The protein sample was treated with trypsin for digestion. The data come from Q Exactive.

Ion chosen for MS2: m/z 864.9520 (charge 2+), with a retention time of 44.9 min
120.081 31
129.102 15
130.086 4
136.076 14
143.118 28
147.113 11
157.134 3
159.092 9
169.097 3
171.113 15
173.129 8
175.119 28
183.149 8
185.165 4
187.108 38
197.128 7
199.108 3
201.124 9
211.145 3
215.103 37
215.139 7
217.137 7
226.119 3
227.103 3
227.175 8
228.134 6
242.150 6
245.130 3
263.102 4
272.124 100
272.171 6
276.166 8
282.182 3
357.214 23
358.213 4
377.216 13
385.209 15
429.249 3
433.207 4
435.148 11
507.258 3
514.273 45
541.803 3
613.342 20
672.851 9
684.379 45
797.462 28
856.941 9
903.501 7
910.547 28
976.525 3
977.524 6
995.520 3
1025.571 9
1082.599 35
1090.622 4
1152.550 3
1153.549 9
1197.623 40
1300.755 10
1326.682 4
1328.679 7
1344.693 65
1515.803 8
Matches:
1. DVGIFDGDLLAVHTTR	0.99
Chemical formula: C76H121N21O25
Theoretical neutral mass: 1727.8842 Da
Precursor mass error: +3.0 ppm
Explained intensity: 76%
Cleavages seen: 14 of 15
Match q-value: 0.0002
Neutral mass: 1727.889 Da
Residues whose order the peaks leave open: D1-V2
Ions assigned:
mz,ion
120.081,Imm-F
143.118,internal GI-CO
171.113,internal GI
175.119,y1
187.108,a2
215.103,b2
227.175,internal LL
263.102,internal FD
272.124,b3
276.166,y2
357.214,a4
377.216,y3
385.209,b4
433.207,internal GIFD
435.148,internal FDGD
514.273,y4
541.803,y10^2+
613.342,y5
672.851,y12^2+
684.379,y6
797.462,y7
910.547,y8
1025.571,y9
1082.599,y10
1197.623,y11
1326.682,y12-H2O
1344.693,y12